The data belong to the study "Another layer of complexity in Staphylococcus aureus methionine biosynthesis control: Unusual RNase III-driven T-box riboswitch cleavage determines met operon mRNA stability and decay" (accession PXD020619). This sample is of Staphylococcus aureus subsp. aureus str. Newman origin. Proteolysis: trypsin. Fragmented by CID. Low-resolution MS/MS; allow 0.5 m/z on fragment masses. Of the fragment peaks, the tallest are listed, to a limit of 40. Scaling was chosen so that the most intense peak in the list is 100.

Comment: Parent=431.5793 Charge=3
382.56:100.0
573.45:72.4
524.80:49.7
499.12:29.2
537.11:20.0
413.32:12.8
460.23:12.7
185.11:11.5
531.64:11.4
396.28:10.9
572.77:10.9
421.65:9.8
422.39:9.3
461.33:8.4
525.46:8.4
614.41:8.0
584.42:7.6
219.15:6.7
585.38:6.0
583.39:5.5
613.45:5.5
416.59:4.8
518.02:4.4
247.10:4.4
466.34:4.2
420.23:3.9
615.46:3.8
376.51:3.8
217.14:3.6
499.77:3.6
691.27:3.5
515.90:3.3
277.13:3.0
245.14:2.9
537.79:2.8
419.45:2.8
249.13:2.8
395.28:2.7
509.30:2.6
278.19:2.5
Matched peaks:
  185.11 y1
  460.23 y8^2+
  524.80 y9^2+
  573.45 y10^2+
  382.56 y10^3+
  245.14 b2
  421.65 b7^2+
  217.14 a2
Peptide call: FPESTLR[+10.0083]PLGR[+10.0083]
Match confidence: confident
Calculated mass: 1291.7152 Da
Share of listed intensity explained: 54%
Bond coverage: 5 of 10
Observed mass: 1291.716 Da